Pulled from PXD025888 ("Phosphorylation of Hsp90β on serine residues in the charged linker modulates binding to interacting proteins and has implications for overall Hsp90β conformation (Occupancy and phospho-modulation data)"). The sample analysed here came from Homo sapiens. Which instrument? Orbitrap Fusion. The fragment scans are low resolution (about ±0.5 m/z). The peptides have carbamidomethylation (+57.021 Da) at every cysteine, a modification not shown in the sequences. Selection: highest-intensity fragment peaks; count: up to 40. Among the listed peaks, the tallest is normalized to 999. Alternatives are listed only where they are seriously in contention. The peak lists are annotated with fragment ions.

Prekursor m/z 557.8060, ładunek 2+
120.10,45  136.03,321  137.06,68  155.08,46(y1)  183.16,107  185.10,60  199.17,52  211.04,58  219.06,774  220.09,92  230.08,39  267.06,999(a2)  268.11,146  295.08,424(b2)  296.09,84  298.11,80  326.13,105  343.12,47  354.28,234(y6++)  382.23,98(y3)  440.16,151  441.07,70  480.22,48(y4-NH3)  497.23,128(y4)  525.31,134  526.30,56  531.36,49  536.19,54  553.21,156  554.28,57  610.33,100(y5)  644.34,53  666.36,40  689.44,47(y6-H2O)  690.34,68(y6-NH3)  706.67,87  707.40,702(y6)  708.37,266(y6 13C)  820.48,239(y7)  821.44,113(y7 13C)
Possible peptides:
- YMLPLDNLK(+8) - 0.99
Modified residues: a heavy SILAC label on K9; Calculated mass: 1113.5984 Da; Precursor error: -0.8 ppm; Backbone bonds with an ion: 6 of 8